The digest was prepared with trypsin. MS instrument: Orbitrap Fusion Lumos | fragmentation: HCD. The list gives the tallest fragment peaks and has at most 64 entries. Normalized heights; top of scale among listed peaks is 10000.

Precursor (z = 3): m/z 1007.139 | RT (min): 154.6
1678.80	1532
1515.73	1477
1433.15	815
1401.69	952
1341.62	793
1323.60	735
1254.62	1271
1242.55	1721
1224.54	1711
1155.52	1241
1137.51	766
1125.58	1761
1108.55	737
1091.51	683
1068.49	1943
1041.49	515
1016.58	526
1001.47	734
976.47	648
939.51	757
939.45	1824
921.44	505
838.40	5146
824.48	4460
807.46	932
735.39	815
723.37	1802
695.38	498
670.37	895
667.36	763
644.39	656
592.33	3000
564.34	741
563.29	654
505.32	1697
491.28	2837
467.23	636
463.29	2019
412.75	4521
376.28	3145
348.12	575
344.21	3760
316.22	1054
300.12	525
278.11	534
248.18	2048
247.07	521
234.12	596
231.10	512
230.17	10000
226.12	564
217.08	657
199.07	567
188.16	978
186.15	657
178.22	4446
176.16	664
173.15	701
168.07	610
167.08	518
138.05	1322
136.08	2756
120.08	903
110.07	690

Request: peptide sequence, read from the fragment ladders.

At charge 3+, a precursor m/z of 1007.139 gives a neutral mass of 3018.395 Da.

y ions: C-terminus first, starting mass water plus a proton (19.018):
y1 376.28: +357.26 = K(+229.16)
y2 505.32: +129.04 = E
y4 824.48: +319.16 = possibly R + Y
y5 939.51: +115.03 = D
y ion 1125.58: +186.07 = possibly W, or A + D, or E + G
y ion 1254.62: +129.04 = E
y ion 1401.69: +147.07 = F
y ion 1515.73: +114.04 = N
y ion 1678.80: +163.07 = Y
Last y ion to MH+: 1340.60 = residues not identified by this step

From the N-terminus, the b series, with one proton (1.007) as its origin:
b1 344.21: +343.20 = N with the terminal +229.16
b2 491.28: +147.07 = F
b3 592.33: +101.05 = T
b4 723.37: +131.04 = M
b5 838.40: +115.03 = D
b6 939.45: +101.05 = T
b7 1068.49: +129.04 = E
b8 1155.52: +87.03 = S
b9 1242.55: +87.03 = S
b10 1341.62: +99.07 = V

Sequence with mass gaps: (+229.16)-NFTMDTESSVYNFE{186.07}D{319.16}EK(+229.16).

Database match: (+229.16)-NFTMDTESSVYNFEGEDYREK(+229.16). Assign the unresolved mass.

186.07: GE, 186.064 by calculation
319.16: YR, 319.164 by calculation
Total: 3018.396 Da calculated, 3018.395 Da from the precursor.

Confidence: confident, 99%
Fragment ions:
F immonium 120.08
Y immonium 136.08
internal DT-18 199.07
internal DT 217.08
cleaved tag 230.17
internal TE 231.10
internal MD 247.07
internal YN 278.11
a1 316.22
b1 344.21
internal TMD 348.12
y1 376.28
y4^2 412.75
a2 463.29
b2 491.28
y2 505.32
y7^2 563.29
a3 564.34
b3 592.33
y3-17 644.39
a4 695.38
b4 723.37
y4-17 807.46
y4 824.48
b5 838.40
b6-18 921.44
b6 939.45
y5 939.51
y14^2 976.47
precursor-17^3 1001.47
b7 1068.49
y16^2 1091.51
y7-17 1108.55
y7 1125.58
b8-18 1137.51
b8 1155.52
b9-18 1224.54
b9 1242.55
y8 1254.62
b10-18 1323.60
b10 1341.62
y9 1401.69
y10 1515.73
y11 1678.80